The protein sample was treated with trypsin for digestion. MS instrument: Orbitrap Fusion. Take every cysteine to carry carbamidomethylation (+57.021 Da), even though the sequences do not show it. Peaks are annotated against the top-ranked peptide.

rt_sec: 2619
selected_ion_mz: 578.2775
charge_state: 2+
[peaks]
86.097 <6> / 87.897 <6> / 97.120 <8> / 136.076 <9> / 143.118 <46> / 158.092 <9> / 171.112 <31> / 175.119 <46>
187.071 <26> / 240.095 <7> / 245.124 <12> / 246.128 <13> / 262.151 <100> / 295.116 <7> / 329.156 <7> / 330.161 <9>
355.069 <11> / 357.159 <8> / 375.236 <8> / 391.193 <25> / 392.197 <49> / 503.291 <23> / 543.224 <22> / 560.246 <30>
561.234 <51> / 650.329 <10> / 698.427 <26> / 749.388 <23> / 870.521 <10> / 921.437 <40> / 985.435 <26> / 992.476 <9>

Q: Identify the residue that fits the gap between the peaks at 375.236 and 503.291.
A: The interval measures 128.055 and matches glutamine (Q), residue mass 128.059.

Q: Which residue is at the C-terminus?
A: Arginine [R].

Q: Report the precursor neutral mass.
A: Result 1154.540 Da; calc: (m/z − 1.00728) × 2.

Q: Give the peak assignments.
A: immonium L/I 86.097, immonium Y 136.076, a2 143.118, y1-NH3 158.092, b2 171.112, y1 175.119, y2-NH3 245.124, y2 262.151, y3 375.236, y4 503.291, y5 650.329, y8-CH4SO 921.437, y8 985.435, y9-CH4SO 992.476

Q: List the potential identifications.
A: VAGDYM[+15.9949]QLSR (secure, 99%)

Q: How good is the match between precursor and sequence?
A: The expected m/z is 578.2768, making the error +1.2 ppm.

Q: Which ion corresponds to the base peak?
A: m/z 262.151 = y2; the last 2 residues (SR), charge 1+.

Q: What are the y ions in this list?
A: y1, y2, y3, y4, y5 and y8.

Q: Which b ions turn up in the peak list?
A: b2.